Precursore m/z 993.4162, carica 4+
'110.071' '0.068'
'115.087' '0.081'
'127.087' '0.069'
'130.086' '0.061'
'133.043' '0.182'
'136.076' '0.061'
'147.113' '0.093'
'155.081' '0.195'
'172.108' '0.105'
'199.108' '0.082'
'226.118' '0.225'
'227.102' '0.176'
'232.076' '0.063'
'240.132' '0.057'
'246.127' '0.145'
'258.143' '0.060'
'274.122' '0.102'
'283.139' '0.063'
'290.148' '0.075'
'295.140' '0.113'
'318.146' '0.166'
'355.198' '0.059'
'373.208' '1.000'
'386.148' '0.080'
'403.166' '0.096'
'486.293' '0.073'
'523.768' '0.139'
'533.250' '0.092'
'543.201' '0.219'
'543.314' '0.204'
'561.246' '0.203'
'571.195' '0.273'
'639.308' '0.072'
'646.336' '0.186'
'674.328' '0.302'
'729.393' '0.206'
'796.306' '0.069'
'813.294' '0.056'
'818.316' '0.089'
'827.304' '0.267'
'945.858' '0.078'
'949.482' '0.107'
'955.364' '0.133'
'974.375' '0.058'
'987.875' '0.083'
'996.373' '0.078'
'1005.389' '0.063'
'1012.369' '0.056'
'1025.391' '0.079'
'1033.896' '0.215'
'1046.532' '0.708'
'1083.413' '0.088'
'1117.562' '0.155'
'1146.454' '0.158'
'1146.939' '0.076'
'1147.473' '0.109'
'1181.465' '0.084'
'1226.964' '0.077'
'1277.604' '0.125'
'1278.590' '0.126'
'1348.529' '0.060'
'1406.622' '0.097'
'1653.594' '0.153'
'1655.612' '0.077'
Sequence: GSEC(cam)HPQSGQC(cam)HC(cam)QPGTTGPQC(cam)LEC(cam)APGYWGLPEK (highly likely)
Modified residues: carbamidomethylation on C4, carbamidomethylation on C11, carbamidomethylation on C13, carbamidomethylation on C22 and carbamidomethylation on C25
Monoisotopic mass: 3969.6386 Da
Mass error: -0.7 ppm
Cleavages seen: 16 of 34
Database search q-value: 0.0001
Observed mass: 3969.636 Da
Annotated peaks: 147.113 is y1 | 373.208 is y3 | 486.293 is y4 | 543.314 is y5 | 729.393 is y6 | 949.482 is y8 | 1046.532 is y9 | 523.768 is y9^2 | 1117.562 is y10 | 1277.604 is y11 | 639.308 is y11^2 | 1406.622 is y12 | 571.195 is b5 | 796.306 is b7 | 1653.594 is b14 | 827.304 is b14^2 | 1005.389 is b18^2 | 1033.896 is b19^2 | 1146.454 is b21^2 | 130.086 is y1-NH3 | 258.143 is y2-H2O | 355.198 is y3-H2O | 945.858 is b17-H2O^2 | 996.373 is b18-H2O^2 | 1025.391 is b19-NH3^2 | 543.201 is a5 | 127.087 is internal PG-CO | 155.081 is internal PG | 199.108 is internal PE-CO | 226.118 is internal PQ | 227.102 is internal PE | 232.076 is internal C(cam)A | 246.127 is internal C(cam)L-CO | 274.122 is internal C(cam)L | 283.139 is internal QPG | 318.146 is internal PGY | 386.148 is internal C(cam)QP | 403.166 is internal C(cam)LE | 561.246 is internal PGYWG | 674.328 is internal PGYWGL | 110.071 is Imm-H | 133.043 is Imm-C(cam) | 136.076 is Imm-Y

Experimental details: Taxonomy: Mus musculus. Experimental condition: material: liver extracellular matrix scaffold; genotype: wild type (Mfap2+/+ littermate); treatment: carbon tetrachloride (CCl4) injection; time: 8 weeks of CCl4; extract: decellularized insoluble matrix, in-solution digest. The sample was digested using trypsin. MS2 spectra: HCD, acquired on LTQ Orbitrap Elite.